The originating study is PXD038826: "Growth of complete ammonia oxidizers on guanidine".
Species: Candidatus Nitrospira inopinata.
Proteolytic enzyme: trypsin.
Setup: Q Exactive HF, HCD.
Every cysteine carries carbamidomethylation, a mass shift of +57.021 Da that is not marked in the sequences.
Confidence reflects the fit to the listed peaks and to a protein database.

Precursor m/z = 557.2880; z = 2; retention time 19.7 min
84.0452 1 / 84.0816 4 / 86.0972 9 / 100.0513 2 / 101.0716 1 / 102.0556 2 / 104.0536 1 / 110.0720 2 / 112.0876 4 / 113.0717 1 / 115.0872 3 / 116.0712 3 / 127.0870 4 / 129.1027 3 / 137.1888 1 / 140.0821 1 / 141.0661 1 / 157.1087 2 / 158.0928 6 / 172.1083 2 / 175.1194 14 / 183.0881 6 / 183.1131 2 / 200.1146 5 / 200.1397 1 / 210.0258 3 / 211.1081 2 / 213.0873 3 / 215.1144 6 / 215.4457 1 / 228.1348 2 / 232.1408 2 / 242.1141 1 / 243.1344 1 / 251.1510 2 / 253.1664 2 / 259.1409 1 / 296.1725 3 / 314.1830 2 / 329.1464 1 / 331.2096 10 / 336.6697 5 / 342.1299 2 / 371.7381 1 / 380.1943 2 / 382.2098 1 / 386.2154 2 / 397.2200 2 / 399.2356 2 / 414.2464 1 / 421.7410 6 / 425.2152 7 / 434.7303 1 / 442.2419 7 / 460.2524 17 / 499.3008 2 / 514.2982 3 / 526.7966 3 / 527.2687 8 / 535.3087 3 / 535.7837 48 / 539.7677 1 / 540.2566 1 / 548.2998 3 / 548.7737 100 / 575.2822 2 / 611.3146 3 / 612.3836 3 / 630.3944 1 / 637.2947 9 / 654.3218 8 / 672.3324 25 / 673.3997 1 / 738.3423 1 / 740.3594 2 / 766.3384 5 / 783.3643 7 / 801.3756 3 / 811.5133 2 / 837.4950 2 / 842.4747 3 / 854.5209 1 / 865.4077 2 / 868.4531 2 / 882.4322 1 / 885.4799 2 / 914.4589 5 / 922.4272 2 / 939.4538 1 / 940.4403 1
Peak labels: 175.1194 = y1, 232.1408 = y2, 331.2096 = y3, 460.2524 = y4, 575.2822 = y5, 672.3324 = y6, 336.6697 = y6^2, 801.3756 = y7, 914.4589 = y8, 200.1146 = b1, 442.2419 = b3, 654.3218 = b5, 783.3643 = b6, 882.4322 = b7, 939.4538 = b8, 157.1087 = y1-H2O, 158.0928 = y1-NH3, 215.1144 = y2-NH3, 314.1830 = y3-NH3, 296.1725 = b2-NH3, 425.2152 = b3-NH3, 637.2947 = b5-NH3, 766.3384 = b6-NH3, 865.4077 = b7-NH3, 922.4272 = b8-NH3, 414.2464 = a3, 548.7737 = p-NH3^2, 213.0873 = internal PD, 243.1344 = internal LE, 342.1299 = internal EPD, 84.0452 = immonium E-H2O, 86.0972 = immonium L/I, 102.0556 = immonium E, 112.0876 = immonium R-NH3
Putative peptide: [Carbamyl]-RLEPDEVGR 85%
PTMs: carbamylation on the N-terminus | Monoisotopic mass: 1112.5574 Da | Precursor mass error: +3.6 ppm | Explained intensity: 62% | Precursor neutral mass: 1112.561 Da